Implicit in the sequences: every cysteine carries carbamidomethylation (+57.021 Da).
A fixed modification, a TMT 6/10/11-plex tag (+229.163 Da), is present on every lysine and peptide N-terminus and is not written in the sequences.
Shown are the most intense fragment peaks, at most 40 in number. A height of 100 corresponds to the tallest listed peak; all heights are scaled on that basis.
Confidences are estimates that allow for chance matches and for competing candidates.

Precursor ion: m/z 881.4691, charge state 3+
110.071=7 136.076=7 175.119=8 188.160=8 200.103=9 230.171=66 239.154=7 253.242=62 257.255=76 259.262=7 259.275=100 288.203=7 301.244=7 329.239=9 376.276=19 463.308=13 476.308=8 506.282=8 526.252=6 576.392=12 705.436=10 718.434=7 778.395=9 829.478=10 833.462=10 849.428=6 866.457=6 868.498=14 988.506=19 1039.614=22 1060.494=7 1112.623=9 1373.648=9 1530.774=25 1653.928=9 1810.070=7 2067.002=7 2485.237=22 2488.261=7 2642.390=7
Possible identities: {"FETGNARPAEIDMLYELSK": "confident, 99%"}
Modified residues: only the fixed ones
Calculated mass: 2641.3827 Da
Error: +1.0 ppm
Matched intensity: 36%
Bonds covered: 9 of 18
Protein: NADH dehydrogenase [ubiquinone] flavoprotein 1, mitochondrial (MGAL_10B050832, A0A8B6BFI3)
Location: 404-422
Organism: Mytilus galloprovincialis
Order taken from the database: F1-E2, T3-N5, R7-D12, M13-L14
Assigned peaks: 376.28 y1 +K; 463.31 y2 +S; 576.39 y3 +L; 705.44 y4 +E; 868.50 y5 +Y; 1112.62 y7 +ML; 506.28 b2 +FE; 778.40 b5 +TGN; 849.43 b6 +A; 1530.77 b12; 2067.00 b16; 988.51 b7-NH3; 2642.39 precursor; 526.25 int. PAEID; 136.08 Y immonium; 230.17 intact tag

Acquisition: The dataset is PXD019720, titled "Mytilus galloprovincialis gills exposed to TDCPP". Organism(s): Mytilus galloprovincialis. Recorded for this sample: run type: fraction series; material: gills; mixed conditions: control, solvent control (acetone) and TDCPP 10 µg/L at 7 and 28 days; extract: high pH reversed-phase peptide fraction; fraction: fraction 5. The peptides result from digestion with trypsin. Recorded on LTQ Orbitrap Elite.